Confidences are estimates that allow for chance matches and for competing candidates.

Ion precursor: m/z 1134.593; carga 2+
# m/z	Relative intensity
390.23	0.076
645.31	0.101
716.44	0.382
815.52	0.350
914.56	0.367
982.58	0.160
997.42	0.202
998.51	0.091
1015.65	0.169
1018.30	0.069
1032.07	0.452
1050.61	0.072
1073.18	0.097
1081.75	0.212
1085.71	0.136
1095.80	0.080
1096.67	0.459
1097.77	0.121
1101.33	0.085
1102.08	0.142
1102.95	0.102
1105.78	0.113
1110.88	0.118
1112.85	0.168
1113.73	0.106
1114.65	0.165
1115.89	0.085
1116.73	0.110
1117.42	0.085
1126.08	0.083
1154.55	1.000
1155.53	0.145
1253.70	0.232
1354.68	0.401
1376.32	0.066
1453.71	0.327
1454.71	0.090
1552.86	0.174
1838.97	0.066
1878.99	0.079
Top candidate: (+229.16)-TVTNAVVTVPAYFND(+57.02)SQR
Confidence: long shot
Precursor neutral mass: 2267.171 Da
Assigned peaks: y3 +SQR 390.23, y9 1154.55, y10 +V 1253.70, y11 +T 1354.68, y12 +V 1453.71, y13 +V 1552.86, y16 +TNA 1838.97, b4 645.31, b5 +A 716.44, b6 +V 815.52, b7 +V 914.56, b8 +T 1015.65, b9 +V 1114.65, b15 1878.99, b9-H2O 1096.67, b9-H2O 13C 1097.77, y9 13C 1155.53, y12 13C 1454.71

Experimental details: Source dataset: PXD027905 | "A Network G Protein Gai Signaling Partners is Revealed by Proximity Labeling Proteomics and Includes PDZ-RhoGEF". Source species: Homo sapiens. Digestion of the proteins employed trypsin. Instrument = Orbitrap Fusion; fragmentation = CID. Low-resolution MS/MS; allow 0.5 m/z on fragment masses.